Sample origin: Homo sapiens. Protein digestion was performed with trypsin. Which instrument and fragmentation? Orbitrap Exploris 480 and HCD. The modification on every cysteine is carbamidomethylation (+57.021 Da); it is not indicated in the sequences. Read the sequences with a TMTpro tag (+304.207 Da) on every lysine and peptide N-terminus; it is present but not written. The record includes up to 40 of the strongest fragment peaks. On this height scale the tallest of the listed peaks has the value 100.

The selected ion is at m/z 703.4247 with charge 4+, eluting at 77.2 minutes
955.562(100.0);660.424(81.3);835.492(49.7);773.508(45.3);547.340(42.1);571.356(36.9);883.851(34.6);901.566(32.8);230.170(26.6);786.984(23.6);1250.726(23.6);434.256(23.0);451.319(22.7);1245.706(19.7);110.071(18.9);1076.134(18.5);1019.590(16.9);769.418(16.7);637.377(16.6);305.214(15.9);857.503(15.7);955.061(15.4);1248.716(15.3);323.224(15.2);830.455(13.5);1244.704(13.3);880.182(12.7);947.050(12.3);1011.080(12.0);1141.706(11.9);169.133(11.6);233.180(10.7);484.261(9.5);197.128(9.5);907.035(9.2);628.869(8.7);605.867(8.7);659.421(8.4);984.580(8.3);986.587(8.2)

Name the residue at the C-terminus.
Lysine [K].

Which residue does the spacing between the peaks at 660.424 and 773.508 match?
It works out to 113.084, which fits leucine or isoleucine (L/I) (residue mass 113.084).

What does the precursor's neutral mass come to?
Using (m/z − 1.00728) × 4, the mass is 2809.670 Da.

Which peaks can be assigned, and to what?
y1 (451.319), y4 (1141.706), y4^2 (571.356), y5^2 (628.869), y9^2 (857.503), y10^2 (907.035), y11^2 (955.562), y11^3 (637.377), y12^2 (1019.590), y13^2 (1076.134), b1 (434.256), b2 (547.340), b3 (660.424), b4 (773.508), b5 (901.566), b12^2 (835.492), y11-17^2 (947.050), y12-17^2 (1011.080), int PV-28 (169.133), int PV (197.128), tag ion (305.214)

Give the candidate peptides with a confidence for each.
ELLLQPVTISRN(+0.98)EKEK (99%)